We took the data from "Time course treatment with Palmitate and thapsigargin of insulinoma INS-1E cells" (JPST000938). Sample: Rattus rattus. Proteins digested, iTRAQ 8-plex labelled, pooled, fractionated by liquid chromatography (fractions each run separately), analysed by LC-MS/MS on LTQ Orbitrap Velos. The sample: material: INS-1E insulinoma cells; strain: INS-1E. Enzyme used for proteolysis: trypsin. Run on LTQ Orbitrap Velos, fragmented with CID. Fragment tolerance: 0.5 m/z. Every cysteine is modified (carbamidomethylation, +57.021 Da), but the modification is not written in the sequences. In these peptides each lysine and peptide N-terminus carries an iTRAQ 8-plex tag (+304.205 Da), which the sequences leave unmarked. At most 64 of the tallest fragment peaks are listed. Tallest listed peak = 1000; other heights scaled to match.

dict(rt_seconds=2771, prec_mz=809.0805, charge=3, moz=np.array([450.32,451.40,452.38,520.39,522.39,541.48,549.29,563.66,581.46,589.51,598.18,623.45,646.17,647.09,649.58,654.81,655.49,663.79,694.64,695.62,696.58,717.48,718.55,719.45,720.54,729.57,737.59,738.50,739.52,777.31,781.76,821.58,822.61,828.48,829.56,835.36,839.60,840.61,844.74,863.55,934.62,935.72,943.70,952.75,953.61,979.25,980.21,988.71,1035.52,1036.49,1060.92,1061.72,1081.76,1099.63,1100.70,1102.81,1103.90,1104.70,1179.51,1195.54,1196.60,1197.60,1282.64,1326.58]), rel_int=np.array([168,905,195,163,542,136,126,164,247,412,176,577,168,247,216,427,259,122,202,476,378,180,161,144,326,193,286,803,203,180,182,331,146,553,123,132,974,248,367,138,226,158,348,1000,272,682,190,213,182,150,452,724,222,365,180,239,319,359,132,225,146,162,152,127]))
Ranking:
* M[Oxidation]SASDP[Oxidation]NSSIFLTDTAK - tentative, 50%
* other - tentative, 50%
What each peak is: 451.40 y1, 522.39 y2, 623.45 y3, 738.50 y4, 839.60 y5, 1099.63 y7, 1326.58 b10, 663.79 b10(2+), 737.59 b11(2+), 844.74 b13(2+), 934.62 y6-H2O, 1195.54 b9-H2O, 943.70 b15-H2O(2+) or y15(2+), 952.75 b15(2+) or y6, 739.52 y4+i, 840.61 y5+i, 935.72 y6-H2O+i, 1100.70 y7+i, 1196.60 b9-H2O+i